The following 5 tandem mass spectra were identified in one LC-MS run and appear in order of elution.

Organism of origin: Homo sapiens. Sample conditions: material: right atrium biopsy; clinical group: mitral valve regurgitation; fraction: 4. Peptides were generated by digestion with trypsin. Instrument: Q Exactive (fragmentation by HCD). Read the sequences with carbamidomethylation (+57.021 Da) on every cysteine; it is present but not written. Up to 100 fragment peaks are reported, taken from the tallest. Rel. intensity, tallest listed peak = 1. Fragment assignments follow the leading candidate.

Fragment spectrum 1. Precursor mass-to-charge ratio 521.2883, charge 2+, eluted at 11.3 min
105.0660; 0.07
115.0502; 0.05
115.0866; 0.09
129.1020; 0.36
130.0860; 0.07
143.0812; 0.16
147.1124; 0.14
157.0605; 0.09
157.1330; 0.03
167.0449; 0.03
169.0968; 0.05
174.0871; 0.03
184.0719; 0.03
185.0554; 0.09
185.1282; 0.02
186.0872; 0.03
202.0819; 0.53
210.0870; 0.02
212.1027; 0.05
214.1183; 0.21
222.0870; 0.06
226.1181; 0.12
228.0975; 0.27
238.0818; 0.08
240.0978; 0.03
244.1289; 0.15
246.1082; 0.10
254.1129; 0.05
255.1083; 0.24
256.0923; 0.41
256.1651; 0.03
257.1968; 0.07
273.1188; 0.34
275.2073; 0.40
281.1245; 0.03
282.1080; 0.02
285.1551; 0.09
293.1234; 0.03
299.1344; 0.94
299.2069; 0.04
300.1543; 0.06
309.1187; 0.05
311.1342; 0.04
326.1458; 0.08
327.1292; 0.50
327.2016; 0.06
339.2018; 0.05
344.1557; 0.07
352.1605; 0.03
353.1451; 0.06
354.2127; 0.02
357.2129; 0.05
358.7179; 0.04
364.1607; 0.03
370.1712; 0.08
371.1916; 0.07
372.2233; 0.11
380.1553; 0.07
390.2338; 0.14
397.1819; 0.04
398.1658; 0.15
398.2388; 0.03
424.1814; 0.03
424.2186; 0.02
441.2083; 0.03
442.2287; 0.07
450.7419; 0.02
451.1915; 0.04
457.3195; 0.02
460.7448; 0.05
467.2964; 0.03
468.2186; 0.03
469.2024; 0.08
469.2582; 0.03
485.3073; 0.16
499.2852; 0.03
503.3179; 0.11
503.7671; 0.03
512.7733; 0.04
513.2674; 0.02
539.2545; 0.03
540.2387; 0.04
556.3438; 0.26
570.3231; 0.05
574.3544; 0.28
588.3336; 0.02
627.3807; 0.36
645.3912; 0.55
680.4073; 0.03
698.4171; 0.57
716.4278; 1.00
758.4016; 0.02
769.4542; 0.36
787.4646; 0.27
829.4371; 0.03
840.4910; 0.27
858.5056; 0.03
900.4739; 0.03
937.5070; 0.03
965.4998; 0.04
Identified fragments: {"147.1124": "y1", "275.2073": "y2", "372.2233": "y3", "485.3073": "y4", "556.3438": "y5", "627.3807": "y6", "698.4171": "y7", "769.4542": "y8", "840.4910": "y9", "202.0819": "b2", "273.1188": "b3", "344.1557": "b4", "129.1020": "y1-H2O", "130.0860": "y1-NH3", "257.1968": "y2-H2O", "354.2127": "y3-H2O", "467.2964": "y4-H2O", "680.4073": "y7-H2O", "937.5070": "y10-NH3", "469.2582": "y10-NH3++", "184.0719": "b2-H2O", "185.0554": "b2-NH3", "255.1083": "b3-H2O", "256.0923": "b3-NH3", "326.1458": "b4-H2O", "327.1292": "b4-NH3", "397.1819": "b5-H2O", "398.1658": "b5-NH3", "468.2186": "b6-H2O", "469.2024": "b6-NH3", "539.2545": "b7-H2O", "540.2387": "b7-NH3", "174.0871": "a2", "512.7733": "precursor-NH3++", "115.0866": "internal AA-CO", "143.0812": "internal AA", "157.1330": "internal AL-CO", "185.1282": "internal AL", "186.0872": "internal NA", "214.1183": "internal AAA", "226.1181": "internal D[Dehydrated]K", "256.1651": "internal AAL", "285.1551": "internal AAAA", "327.2016": "internal AAAL", "339.2018": "internal LD[Dehydrated]K"}
Proposed peptides:
* SNAAAAALD[Dehydrated]KK [highly likely]
PTMs: dehydration on D9
Precursor neutral mass: 1040.562 Da

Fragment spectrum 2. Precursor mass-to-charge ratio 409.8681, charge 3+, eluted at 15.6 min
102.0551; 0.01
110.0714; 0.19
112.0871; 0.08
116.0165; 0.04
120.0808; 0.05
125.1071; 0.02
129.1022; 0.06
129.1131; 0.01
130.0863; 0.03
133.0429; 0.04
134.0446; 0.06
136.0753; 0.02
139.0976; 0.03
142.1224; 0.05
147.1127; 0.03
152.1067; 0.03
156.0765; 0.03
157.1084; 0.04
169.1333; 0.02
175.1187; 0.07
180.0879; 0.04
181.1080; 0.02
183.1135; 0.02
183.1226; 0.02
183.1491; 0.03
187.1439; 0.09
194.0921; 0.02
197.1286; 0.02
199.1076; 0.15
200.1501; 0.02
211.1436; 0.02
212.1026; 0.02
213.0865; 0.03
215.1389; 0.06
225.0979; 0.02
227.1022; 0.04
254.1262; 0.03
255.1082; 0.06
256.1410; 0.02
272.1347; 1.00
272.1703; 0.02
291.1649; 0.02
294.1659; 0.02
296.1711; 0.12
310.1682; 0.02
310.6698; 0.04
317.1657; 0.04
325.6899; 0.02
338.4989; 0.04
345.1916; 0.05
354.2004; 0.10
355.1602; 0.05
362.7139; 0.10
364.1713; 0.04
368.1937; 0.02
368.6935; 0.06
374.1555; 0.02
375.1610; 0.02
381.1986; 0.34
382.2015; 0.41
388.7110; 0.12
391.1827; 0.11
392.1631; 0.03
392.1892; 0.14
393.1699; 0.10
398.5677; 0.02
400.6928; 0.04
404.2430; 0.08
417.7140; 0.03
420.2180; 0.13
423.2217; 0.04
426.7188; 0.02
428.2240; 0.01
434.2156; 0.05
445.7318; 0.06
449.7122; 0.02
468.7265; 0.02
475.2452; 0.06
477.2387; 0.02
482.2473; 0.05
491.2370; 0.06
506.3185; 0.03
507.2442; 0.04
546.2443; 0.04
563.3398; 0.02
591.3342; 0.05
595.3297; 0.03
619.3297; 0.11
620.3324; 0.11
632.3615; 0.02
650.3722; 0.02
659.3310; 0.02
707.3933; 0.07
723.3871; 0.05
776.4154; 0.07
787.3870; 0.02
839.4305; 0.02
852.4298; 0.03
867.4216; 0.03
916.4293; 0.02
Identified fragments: {"134.0446": "y1", "294.1659": "b2", "506.3185": "b4", "563.3398": "b5", "650.3722": "b6", "325.6899": "b6++", "707.3933": "b7", "354.2004": "b7++", "867.4216": "b8", "434.2156": "b8++", "491.2370": "b9++", "632.3615": "b6-H2O", "345.1916": "b7-H2O++", "839.4305": "a8", "110.0714": "imm H", "112.0871": "imm R-NH3", "129.1131": "imm R", "133.0429": "imm C(cam)"}
Proposed peptides:
* HRVIGSGCNLD [highly likely]
PTMs: only the fixed ones
Species: Homo sapiens
Precursor neutral mass: 1226.582 Da
Peptide ends: one end was not made by the enzyme

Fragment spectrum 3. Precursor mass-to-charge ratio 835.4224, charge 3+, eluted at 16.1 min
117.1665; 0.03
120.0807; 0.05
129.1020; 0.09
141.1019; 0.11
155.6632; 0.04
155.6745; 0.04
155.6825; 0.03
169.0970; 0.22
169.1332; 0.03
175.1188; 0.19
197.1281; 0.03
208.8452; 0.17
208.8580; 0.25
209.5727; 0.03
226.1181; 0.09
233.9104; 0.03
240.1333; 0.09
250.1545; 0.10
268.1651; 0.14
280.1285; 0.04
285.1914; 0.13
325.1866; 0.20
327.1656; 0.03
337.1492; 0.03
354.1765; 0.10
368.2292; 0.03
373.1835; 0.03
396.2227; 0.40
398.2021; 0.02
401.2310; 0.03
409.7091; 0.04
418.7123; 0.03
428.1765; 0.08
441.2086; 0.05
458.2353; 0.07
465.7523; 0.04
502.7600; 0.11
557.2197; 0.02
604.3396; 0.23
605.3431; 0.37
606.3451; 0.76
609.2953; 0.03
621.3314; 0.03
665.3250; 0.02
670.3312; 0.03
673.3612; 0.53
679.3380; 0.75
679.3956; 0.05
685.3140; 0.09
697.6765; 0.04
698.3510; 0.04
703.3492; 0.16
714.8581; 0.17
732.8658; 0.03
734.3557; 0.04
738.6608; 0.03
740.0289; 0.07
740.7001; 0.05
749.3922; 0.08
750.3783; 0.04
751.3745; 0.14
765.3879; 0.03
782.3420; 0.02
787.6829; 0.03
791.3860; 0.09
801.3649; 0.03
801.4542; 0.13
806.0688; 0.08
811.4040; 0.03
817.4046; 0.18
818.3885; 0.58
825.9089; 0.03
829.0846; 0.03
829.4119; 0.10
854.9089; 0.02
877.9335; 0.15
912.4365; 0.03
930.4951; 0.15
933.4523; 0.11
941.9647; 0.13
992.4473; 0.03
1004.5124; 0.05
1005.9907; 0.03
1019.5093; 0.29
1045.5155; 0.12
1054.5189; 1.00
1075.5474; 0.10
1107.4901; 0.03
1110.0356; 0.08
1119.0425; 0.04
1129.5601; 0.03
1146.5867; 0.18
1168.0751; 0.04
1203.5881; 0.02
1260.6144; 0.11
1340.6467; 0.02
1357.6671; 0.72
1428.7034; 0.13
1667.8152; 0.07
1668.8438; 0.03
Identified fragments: {"175.1188": "y1", "673.3612": "y6", "801.4542": "y7", "401.2310": "y7++", "930.4951": "y8", "465.7523": "y8++", "1045.5155": "y9", "1203.5881": "y11", "1260.6144": "y12", "679.3380": "y13++", "1428.7034": "y14", "714.8581": "y14++", "750.3783": "y15++", "1667.8152": "y17", "877.9335": "y18++", "941.9647": "y19++", "1005.9907": "y20++", "1054.5189": "y21++", "1168.0751": "y23++", "811.4040": "y24+++", "169.0970": "b2", "268.1651": "b3", "396.2227": "b4", "621.3314": "b6", "749.3922": "b7", "1004.5124": "b10", "1075.5474": "b11", "1146.5867": "b12", "1357.6671": "b15", "670.3312": "y13-H2O++", "825.9089": "y17-NH3++", "933.4523": "y19-NH3++", "1110.0356": "y22-NH3++", "250.1545": "b3-H2O", "1129.5601": "b12-NH3", "1340.6467": "b15-NH3", "141.1019": "a2", "368.2292": "a4", "829.0846": "precursor-H2O+++", "829.4119": "precursor-NH3+++", "169.1332": "internal PV-CO", "197.1281": "internal PV", "226.1181": "internal QP", "240.1333": "internal PAA", "325.1866": "internal PVQ", "327.1656": "internal SPAA", "354.1765": "internal QPQ", "428.1765": "internal PGGTD", "441.2086": "internal PQQS", "557.2197": "internal PGGTDE", "609.2953": "internal PQQSPA"}
Proposed peptides:
* APVQPQQSPAAAPGGTDEKPSGKER as its M+1 isotope [almost certain]
PTMs: none
Species: Homo sapiens
Precursor neutral mass: 2503.245 Da (M+1 peak)

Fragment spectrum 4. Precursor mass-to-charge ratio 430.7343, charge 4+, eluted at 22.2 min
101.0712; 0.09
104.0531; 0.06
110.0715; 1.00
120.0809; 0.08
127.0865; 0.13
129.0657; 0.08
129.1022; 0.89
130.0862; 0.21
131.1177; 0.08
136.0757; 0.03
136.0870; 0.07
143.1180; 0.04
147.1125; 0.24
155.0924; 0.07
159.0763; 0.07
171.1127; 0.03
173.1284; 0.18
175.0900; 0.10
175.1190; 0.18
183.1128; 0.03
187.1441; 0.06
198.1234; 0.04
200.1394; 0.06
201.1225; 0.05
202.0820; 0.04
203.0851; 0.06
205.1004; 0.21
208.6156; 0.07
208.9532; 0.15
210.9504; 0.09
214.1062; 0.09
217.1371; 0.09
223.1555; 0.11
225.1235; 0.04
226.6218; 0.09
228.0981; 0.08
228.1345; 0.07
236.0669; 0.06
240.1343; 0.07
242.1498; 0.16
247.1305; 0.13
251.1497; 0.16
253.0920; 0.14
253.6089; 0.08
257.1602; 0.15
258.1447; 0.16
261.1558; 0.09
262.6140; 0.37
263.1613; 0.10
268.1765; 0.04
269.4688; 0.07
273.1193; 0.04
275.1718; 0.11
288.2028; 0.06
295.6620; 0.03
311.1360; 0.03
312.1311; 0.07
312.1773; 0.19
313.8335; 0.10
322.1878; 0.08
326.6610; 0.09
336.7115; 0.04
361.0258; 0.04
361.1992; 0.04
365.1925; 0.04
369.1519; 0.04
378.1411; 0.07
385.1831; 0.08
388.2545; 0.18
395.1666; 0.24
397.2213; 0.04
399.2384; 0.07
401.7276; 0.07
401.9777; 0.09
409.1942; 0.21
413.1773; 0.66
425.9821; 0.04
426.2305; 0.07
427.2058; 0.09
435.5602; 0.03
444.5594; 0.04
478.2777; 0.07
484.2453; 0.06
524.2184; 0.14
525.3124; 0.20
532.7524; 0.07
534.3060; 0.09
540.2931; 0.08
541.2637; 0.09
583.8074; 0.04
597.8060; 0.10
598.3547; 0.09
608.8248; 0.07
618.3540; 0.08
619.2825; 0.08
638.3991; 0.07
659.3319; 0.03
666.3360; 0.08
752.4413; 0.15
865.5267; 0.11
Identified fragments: {"147.1125": "y1", "275.1718": "y2", "388.2545": "y3", "525.3124": "y4", "263.1613": "y4++", "638.3991": "y5", "752.4413": "y6", "865.5267": "y7", "534.3060": "y9++", "598.3547": "y10++", "399.2384": "y10+++", "401.7276": "y13++++", "253.0920": "b2", "409.1942": "b3", "205.1004": "b3++", "524.2184": "b4", "262.6140": "b4++", "326.6610": "b5++", "484.2453": "b8++", "541.2637": "b9++", "597.8060": "b10++", "666.3360": "b11++", "444.5594": "b11+++", "129.1022": "y1-H2O", "130.0862": "y1-NH3", "257.1602": "y2-H2O", "258.1447": "y2-NH3", "253.6089": "b4-H2O++", "532.7524": "b9-NH3++", "425.9821": "precursor-H2O++++", "426.2305": "precursor-NH3++++", "365.1925": "internal NLH", "478.2777": "internal INLH", "101.0712": "imm Q", "104.0531": "imm M", "110.0715": "imm H", "401.9777": "y13++++ iso1"}
Proposed peptides:
* DHRN[Deamidated]KAMINLHIQK as its M+1 isotope [highly likely]
PTMs: deamidation on N4
Species: Homo sapiens
Precursor neutral mass: 1718.908 Da (M+1 peak)

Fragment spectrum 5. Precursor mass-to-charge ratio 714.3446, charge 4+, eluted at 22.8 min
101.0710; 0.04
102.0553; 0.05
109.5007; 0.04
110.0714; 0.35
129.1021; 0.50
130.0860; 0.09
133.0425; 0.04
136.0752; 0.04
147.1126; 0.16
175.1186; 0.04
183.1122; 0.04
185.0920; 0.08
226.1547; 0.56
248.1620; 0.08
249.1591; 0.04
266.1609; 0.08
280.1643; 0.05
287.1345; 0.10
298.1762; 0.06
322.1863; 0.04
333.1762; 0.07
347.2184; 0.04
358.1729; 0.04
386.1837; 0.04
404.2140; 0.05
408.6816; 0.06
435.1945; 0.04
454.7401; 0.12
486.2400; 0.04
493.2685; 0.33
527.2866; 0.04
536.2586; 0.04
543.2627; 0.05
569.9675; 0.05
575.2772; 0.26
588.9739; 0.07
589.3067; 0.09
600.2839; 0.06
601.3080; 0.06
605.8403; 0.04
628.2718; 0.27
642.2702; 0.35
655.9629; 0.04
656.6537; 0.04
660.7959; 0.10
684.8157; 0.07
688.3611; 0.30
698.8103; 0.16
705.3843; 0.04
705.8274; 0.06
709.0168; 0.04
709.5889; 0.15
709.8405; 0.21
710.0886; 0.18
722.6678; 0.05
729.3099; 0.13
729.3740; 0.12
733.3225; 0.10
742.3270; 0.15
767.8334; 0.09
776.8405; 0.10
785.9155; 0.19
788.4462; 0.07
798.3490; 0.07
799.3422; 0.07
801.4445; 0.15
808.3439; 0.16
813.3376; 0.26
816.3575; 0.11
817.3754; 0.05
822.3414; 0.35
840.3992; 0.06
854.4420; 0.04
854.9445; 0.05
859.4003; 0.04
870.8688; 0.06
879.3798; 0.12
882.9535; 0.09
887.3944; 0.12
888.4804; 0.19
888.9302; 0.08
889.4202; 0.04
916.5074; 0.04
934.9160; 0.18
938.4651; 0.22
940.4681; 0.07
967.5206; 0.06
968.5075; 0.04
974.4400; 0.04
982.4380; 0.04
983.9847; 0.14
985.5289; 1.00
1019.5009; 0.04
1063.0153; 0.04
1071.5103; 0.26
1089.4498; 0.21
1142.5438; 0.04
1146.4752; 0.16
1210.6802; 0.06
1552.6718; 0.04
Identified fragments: {"147.1126": "y1", "333.1762": "y3", "404.2140": "y4", "575.2772": "y6", "688.3611": "y7", "801.4445": "y8", "888.4804": "y9", "985.5289": "y10", "493.2685": "y10++", "1210.6802": "y12", "605.8403": "y12++", "729.3740": "y14++", "785.9155": "y15++", "854.4420": "y16++", "569.9675": "y16+++", "882.9535": "y17++", "588.9739": "y17+++", "940.4681": "y18++", "983.9847": "y19++", "1019.5009": "y20++", "1063.0153": "y21++", "709.0168": "y21+++", "486.2400": "b4", "543.2627": "b5", "600.2839": "b6", "816.3575": "b8", "408.6816": "b8++", "887.3944": "b9", "1089.4498": "b11", "1146.4752": "b12", "642.2702": "b13++", "698.8103": "b14++", "742.3270": "b15++", "822.3414": "b16++", "870.8688": "b17++", "934.9160": "b18++", "655.9629": "b19+++", "722.6678": "b21+++", "129.1021": "y1-H2O", "130.0860": "y1-NH3", "967.5206": "y10-H2O", "968.5075": "y10-NH3", "798.3490": "b8-H2O", "435.1945": "b9-H2O++", "733.3225": "b15-H2O++", "813.3376": "b16-H2O++", "859.4003": "a9", "709.5889": "precursor-H2O++++", "709.8405": "precursor-NH3++++", "185.0920": "internal PS", "226.1547": "internal PK", "280.1643": "internal PSI-H2O", "298.1762": "internal PSI", "386.1837": "internal CPK", "101.0710": "imm Q", "102.0553": "imm E", "110.0714": "imm H", "133.0425": "imm C(cam)", "589.3067": "y17+++ iso1", "710.0886": "precursor-NH3++++ iso1", "854.9445": "y16++ iso1"}
Proposed peptides:
* SRNQGGESASDGHISCPKPSIIGNAGEK as its M+1 isotope [almost certain]
PTMs: only the fixed ones
Species: Homo sapiens
Precursor neutral mass: 2853.349 Da (M+1 peak)